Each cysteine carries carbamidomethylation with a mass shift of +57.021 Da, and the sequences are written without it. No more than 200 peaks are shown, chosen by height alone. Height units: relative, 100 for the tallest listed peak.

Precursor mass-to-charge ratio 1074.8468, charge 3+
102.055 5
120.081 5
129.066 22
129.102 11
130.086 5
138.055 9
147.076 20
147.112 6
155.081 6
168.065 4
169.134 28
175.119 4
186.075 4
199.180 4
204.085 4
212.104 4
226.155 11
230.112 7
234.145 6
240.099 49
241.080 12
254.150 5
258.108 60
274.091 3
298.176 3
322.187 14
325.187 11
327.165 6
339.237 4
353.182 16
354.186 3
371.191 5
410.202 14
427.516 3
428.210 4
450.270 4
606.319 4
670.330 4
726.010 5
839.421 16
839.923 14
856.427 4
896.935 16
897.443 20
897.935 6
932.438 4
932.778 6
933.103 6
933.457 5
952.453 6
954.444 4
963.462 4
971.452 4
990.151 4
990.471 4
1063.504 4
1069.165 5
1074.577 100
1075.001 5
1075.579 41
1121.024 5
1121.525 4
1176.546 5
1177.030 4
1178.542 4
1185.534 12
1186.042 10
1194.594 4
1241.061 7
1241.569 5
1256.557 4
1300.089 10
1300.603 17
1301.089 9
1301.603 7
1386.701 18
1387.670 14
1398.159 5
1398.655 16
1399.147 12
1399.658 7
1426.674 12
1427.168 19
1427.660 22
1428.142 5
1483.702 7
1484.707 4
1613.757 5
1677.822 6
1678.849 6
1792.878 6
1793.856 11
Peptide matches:
#1 EQLGPVTQEFWDN[Deamidated]LEKETEGLRQEMSK (confidence 85%)
Formula: C139H216N36O50S; Mass error: -0.0 ppm; Matched intensity: 49%; Cleavages seen: 11 of 26; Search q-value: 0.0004; From protein: Apolipoprotein A-I (APOA1, P02647); Position in protein: 86-112; Organism: Homo sapiens; Precursor neutral mass: 3221.519 Da; Residues the ladder does not order: E1-Q2, P5-V6, T7-Q8, F10-W11, L14-M25
Annotated peaks: 147.112 (y1), 234.145 (y2), 1677.822 (y14), 839.421 (y14^2+), 1792.878 (y15), 896.935 (y15^2+), 954.444 (y16^2+), 1121.024 (y18^2+), 1185.534 (y19^2+), 1300.089 (y21^2+), 1398.159 (y23^2+), 1426.674 (y24^2+), 258.108 (b2), 371.191 (b3), 428.210 (b4), 129.102 (y1-H2O), 130.086 (y1-NH3), 1176.546 (y19-H2O^2+), 1177.030 (y19-NH3^2+), 1241.061 (y20-NH3^2+), 240.099 (b2-H2O), 241.080 (b2-NH3), 353.182 (b3-H2O), 410.202 (b4-H2O), 606.319 (b6-H2O), 102.055 (a1), 230.112 (a2), 1069.165 (parent-NH3^3+), 155.081 (int(GP)), 254.150 (int(GPV)), 298.176 (int(PVT)), 120.081 (immonium F), 354.186 (b3-H2O M+1), 839.923 (y14^2+ M+1), 897.443 (y15^2+ M+1), 1121.525 (y18^2+ M+1), 1186.042 (y19^2+ M+1), 1241.569 (y20-NH3^2+ M+1), 1398.655 (y23^2+ M+1), 1399.147 (y23^2+ M+2), 1399.658 (y23^2+ M+3), 1427.168 (y24^2+ M+1), 1427.660 (y24^2+ M+2)

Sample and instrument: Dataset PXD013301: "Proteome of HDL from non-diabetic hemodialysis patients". Sample origin: Homo sapiens. Protease for the digest: trypsin. Measurements were performed with Q Exactive as the instrument.